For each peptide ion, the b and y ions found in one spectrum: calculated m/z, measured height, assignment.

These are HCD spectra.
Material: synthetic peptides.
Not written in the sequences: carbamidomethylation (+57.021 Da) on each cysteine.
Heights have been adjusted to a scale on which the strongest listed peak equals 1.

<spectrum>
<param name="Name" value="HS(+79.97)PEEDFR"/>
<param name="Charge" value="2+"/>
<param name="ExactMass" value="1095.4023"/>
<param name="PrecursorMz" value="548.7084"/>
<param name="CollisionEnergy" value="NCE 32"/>
<mzs>175.119 305.065 322.187 396.680 437.214 531.160 566.257 660.203 695.299 775.229 792.352 959.351</mzs>
<intensities>0.080 0.420 1.000 0.020 0.040 0.020 0.060 0.030 0.050 0.140 0.700 0.040</intensities>
<annotation>"y1" "b2" "y2" "y6++" "y3" "b4" "y4" "b5" "y5" "b6" "y6" "y7"</annotation>
</spectrum>

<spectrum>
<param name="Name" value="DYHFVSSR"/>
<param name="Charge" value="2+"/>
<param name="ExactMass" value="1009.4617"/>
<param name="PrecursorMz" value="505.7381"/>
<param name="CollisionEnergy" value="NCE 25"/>
<mzs>175.119 262.151 279.098 349.183 366.693 416.156 448.225 448.251 563.225 595.320 662.293 732.379</mzs>
<intensities>0.020 0.010 0.020 0.100 1.000 0.320 0.260 0.190 0.090 0.520 0.030 0.100</intensities>
<annotation>"y1" "y2" "b2" "y3" "y6++" "b3" "y7++" "y4" "b4" "y5" "b5" "y6"</annotation>
</spectrum>

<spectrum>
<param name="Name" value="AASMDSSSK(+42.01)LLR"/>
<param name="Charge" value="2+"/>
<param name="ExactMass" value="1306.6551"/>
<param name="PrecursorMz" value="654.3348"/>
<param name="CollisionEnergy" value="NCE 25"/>
<mzs>143.081 175.119 230.114 288.203 361.154 401.287 416.748 474.261 476.181 539.782 563.213 571.393 583.298 618.816 650.245 658.425 745.457 832.489 907.383 947.516 1020.467 1078.556 1133.551 1165.588</mzs>
<intensities>0.200 0.170 0.290 0.150 0.050 0.130 0.010 0.030 0.130 0.130 0.040 0.090 0.360 0.080 0.020 0.230 0.320 0.550 0.020 1.000 0.030 0.210 0.030 0.240</intensities>
<annotation>"b2" "y1" "b3" "y2" "b4" "y3" "y7++" "y8++" "b5" "y9++" "b6" "y4" "y10++" "y11++" "b7" "y5" "y6" "y7" "b9" "y8" "b10" "y9" "b11" "y10"</annotation>
</spectrum>

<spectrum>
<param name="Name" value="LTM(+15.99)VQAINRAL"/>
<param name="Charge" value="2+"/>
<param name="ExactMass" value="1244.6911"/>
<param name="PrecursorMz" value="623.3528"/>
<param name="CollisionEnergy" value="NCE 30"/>
<mzs>132.102 203.139 215.139 359.240 362.174 461.243 473.283 516.287 522.287 557.805 566.811 586.367 657.404 660.339 785.463 884.531 1031.567 1132.614</mzs>
<intensities>0.250 0.078 0.109 0.078 0.297 0.141 0.406 0.125 0.062 0.141 0.203 0.406 0.719 0.109 1.000 0.766 0.219 0.094</intensities>
<annotation>"y1" "y2" "b2" "y3" "b3" "b4" "y4" "y9++" "b9++" "b10++" "y10++" "y5" "y6" "b6" "y7" "y8" "y9" "y10"</annotation>
</spectrum>

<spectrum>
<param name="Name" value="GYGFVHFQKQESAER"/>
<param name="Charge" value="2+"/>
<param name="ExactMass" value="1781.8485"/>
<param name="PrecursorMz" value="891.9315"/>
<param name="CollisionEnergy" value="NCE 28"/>
<mzs>175.119 221.092 278.114 304.162 425.182 462.231 524.250 591.273 630.310 661.309 679.844 719.332 753.378 781.889 804.876 808.378 847.427 863.421 936.436 975.485 1064.531 1122.554 1259.613 1321.632 1358.681 1608.744</mzs>
<intensities>0.170 0.030 0.130 0.040 0.160 0.180 0.060 0.100 1.000 0.360 0.290 0.240 0.170 0.420 0.040 0.210 0.230 0.080 0.140 0.390 0.120 0.680 0.600 0.100 0.130 0.090</intensities>
<annotation>"y1" "b2" "b3" "y2" "b4" "y4" "b5" "y5" "y10++" "b6" "y11++" "y6" "y12++" "y13++" "b14++" "b7" "y7" "y14++" "b8" "y8" "b9" "y9" "y10" "b11" "y11" "b14"</annotation>
</spectrum>

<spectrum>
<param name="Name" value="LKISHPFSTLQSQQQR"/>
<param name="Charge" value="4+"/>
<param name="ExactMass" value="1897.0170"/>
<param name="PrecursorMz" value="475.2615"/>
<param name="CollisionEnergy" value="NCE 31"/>
<mzs>175.119 242.186 303.178 304.176 412.245 431.236 447.250 455.761 506.285 559.295 562.827 579.361 626.856 646.327 774.385 1011.562 1124.646</mzs>
<intensities>0.200 0.150 0.230 0.020 0.080 0.780 0.030 0.030 0.440 0.390 0.220 0.210 0.030 1.000 0.120 0.220 0.030</intensities>
<annotation>"y1" "b2" "y2" "b8+++" "b7++" "y3" "b12+++" "b8++" "b9++" "y4" "b10++" "b5" "b11++" "y5" "y6" "b9" "b10"</annotation>
</spectrum>

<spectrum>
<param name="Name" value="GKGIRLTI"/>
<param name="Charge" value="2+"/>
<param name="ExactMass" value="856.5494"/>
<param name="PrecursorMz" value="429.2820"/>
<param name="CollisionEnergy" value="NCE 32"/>
<mzs>132.102 186.124 233.150 363.735 400.771 502.335 512.330 615.419 625.414 672.440 726.462</mzs>
<intensities>0.040 0.110 0.030 0.020 0.040 0.060 0.030 0.060 0.020 1.000 0.030</intensities>
<annotation>"y1" "b2" "y2" "b7++" "y7++" "y4" "b5" "y5" "b6" "y6" "b7"</annotation>
</spectrum>

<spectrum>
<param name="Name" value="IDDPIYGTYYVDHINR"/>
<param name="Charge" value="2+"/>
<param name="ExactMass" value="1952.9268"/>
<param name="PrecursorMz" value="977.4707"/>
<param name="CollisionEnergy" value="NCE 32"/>
<mzs>175.119 229.118 289.162 344.145 402.246 441.198 539.305 554.282 590.791 619.302 654.332 700.833 717.345 753.400 774.367 805.902 863.415 875.415 916.464 1079.527 1180.575 1237.596 1400.659 1513.743 1610.796</mzs>
<intensities>0.110 0.050 0.140 0.330 0.090 0.460 1.000 0.170 0.010 0.030 0.260 0.120 0.080 0.180 0.020 0.140 0.030 0.030 0.330 0.330 0.250 1.000 0.750 0.100 0.050</intensities>
<annotation>"y1" "b2" "y2" "b3" "y3" "b4" "y4" "b5" "y9++" "y10++" "y5" "y11++" "b6" "y6" "b7" "y13++" "y14++" "b8" "y7" "y8" "y9" "y10" "y11" "y12" "y13"</annotation>
</spectrum>

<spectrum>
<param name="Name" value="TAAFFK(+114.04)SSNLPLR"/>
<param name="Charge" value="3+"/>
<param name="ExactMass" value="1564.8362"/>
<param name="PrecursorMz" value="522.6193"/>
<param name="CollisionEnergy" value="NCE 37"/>
<mzs>173.092 175.119 193.132 244.129 288.203 385.256 391.198 498.340 514.796 588.330 612.383 699.415 786.447 1028.585 1175.653</mzs>
<intensities>0.640 0.340 0.050 0.180 0.060 0.870 0.030 0.200 0.070 0.060 0.200 0.370 1.000 0.210 0.080</intensities>
<annotation>"b2" "y1" "y3++" "b3" "y2" "y3" "b4" "y4" "y8++" "y9++" "y5" "y6" "y7" "y8" "y9"</annotation>
</spectrum>

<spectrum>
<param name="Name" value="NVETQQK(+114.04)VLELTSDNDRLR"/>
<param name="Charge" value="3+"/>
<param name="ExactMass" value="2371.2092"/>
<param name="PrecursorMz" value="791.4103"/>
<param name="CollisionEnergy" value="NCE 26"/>
<mzs>175.119 214.119 222.656 337.191 343.161 444.209 444.304 488.744 545.286 609.807 666.349 673.374 700.326 715.884 836.952 900.982 942.464 965.011 1015.535 1041.532 1080.056 1099.556</mzs>
<intensities>0.030 0.320 0.050 0.050 0.140 0.040 0.020 0.030 0.050 0.060 0.100 0.030 0.020 0.130 0.180 0.250 0.030 0.250 0.670 0.020 1.000 0.020</intensities>
<annotation>"y1" "b2" "y3++" "y5++" "b3" "b4" "y3" "y8++" "y9++" "y10++" "y11++" "y5" "b6" "y12++" "y13++" "y14++" "b7" "y15++" "y16++" "b8" "y17++" "b18++"</annotation>
</spectrum>

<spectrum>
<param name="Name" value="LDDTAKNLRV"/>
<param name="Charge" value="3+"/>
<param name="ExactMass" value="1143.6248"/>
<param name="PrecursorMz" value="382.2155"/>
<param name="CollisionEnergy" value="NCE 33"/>
<mzs>118.086 229.118 274.187 315.208 344.145 350.727 387.271 401.251 458.764 501.314 516.278 629.409 700.446 801.494 916.521</mzs>
<intensities>0.020 0.060 0.090 0.180 0.020 0.170 0.220 0.290 0.190 1.000 0.350 0.790 0.630 0.200 0.020</intensities>
<annotation>"y1" "b2" "y2" "y5++" "b3" "y6++" "y3" "y7++" "y8++" "y4" "y9++" "y5" "y6" "y7" "y8"</annotation>
</spectrum>

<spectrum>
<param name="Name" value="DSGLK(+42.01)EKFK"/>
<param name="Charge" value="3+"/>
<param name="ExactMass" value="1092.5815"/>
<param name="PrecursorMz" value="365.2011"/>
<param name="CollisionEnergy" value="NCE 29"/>
<mzs>147.113 203.066 294.181 361.216 417.758 422.276 446.269 489.785 551.319 721.424 834.508 891.530</mzs>
<intensities>0.500 0.200 0.420 0.770 0.560 0.230 0.660 0.200 0.460 1.000 0.050 0.020</intensities>
<annotation>"y1" "b2" "y2" "y5++" "y6++" "y3" "y7++" "y8++" "y4" "y5" "y6" "y7"</annotation>
</spectrum>